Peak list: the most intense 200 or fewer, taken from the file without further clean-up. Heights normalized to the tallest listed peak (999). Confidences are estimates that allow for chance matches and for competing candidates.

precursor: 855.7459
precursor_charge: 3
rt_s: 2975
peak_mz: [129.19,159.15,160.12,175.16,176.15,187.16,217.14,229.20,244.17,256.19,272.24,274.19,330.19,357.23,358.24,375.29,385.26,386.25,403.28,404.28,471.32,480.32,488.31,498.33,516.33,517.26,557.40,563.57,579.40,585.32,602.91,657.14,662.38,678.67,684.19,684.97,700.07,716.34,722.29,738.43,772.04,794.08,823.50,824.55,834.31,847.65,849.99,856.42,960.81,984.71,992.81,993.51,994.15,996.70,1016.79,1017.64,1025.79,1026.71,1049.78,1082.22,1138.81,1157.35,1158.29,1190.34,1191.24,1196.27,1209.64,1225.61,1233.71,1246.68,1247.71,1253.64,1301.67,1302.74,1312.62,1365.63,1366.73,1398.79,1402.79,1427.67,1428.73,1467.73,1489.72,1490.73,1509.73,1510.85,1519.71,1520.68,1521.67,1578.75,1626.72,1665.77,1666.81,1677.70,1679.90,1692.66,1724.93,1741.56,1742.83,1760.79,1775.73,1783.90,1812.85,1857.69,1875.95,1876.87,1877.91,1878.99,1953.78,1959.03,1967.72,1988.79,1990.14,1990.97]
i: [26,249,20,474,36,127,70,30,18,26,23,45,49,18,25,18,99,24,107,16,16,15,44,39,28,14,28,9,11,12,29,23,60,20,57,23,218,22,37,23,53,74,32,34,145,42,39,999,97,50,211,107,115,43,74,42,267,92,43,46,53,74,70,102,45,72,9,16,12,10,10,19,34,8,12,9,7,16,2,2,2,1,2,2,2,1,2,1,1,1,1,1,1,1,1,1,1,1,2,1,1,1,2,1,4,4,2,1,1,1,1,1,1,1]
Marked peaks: y1 175.16 | y16++ 1025.79 | immonium W 159.15 | b14++ 834.31 | b2 187.16 | b4 403.28 | y19++ 1190.34 | b4-H2O 385.26 | y16-H2O++ 1016.79 | y19+++ 794.08 | b20++ 1196.27 | y16+++ 684.19 | b10 1138.81 | y17++ 1082.22 | b3 274.19 | a5 488.31 | b5-H2O 498.33 | precursor-H2O+++ 849.99 | y6-H2O 824.55 | b5 516.33 | b3-H2O 256.19 | b4-H2O iso1 386.25 | y10++ 657.14 | b11 1253.64 | a4 375.29 | b4 iso1 404.28 | y4 585.32 | y10 1312.62
Possible peptides:
1) SVSELPIM[+15.9949]HQDWLNGKEFKC[+31.9898]R 0.80

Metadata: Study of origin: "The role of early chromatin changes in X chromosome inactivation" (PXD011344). Sample source (organism): Mus musculus. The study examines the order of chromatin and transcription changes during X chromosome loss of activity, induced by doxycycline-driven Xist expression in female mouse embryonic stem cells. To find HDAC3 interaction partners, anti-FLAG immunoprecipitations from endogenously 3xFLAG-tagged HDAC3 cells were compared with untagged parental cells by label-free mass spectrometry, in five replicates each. Peptides were generated by digestion with trypsin. Peptides were fragmented with HCD and the spectra were recorded on Orbitrap Fusion. MS2 resolution: low (0.5 m/z tolerance).